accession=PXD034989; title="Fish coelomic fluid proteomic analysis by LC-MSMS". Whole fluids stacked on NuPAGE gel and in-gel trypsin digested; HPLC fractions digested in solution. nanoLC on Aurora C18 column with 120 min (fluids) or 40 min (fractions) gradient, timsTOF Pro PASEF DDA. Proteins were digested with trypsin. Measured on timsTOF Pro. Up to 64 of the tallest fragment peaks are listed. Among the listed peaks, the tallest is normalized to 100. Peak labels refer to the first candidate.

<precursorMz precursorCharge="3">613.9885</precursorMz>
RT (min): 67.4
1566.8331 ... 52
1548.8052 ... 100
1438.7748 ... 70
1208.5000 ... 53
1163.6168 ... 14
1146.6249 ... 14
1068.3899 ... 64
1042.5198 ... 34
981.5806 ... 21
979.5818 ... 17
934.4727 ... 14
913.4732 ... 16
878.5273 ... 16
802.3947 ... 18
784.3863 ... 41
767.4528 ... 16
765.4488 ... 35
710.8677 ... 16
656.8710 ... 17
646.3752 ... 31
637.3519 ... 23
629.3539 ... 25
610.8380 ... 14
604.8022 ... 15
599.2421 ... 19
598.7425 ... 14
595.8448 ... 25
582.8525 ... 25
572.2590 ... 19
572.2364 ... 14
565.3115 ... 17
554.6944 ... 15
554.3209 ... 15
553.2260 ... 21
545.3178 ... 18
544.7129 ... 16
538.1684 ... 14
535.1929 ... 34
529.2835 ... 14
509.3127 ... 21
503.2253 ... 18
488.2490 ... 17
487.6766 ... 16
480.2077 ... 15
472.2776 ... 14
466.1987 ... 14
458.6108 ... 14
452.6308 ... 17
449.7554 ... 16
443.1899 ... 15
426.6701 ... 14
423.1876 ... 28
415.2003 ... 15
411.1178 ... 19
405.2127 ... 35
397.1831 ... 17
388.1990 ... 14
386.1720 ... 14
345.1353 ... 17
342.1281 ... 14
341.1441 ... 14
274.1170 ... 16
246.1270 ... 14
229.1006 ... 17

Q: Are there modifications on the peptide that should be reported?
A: Yes, it is modified: carbamidomethylation on C1.

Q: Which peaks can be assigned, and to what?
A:
  637.35 y5
  765.45 y6
  878.53 y7
  979.58 y8
  554.32 y9 2+
  1438.77 y12
  1566.83 y13
  274.12 b2
  545.32 y9-H2O 2+
  595.84 y10-H2O 2+
  1548.81 y13-H2O
  246.13 a2
  405.21 int KEF
  472.28 int TLKE

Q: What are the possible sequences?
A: {"C[+57.0215]LQETTQTLKEFLTK": "99%"}

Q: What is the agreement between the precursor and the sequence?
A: -0.6 ppm, based on a calculated m/z of 613.9889.

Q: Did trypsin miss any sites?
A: 1 in total, after K10.

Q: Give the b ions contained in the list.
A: b2.

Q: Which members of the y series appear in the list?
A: y5, y6, y7, y8, y9, y12 and y13.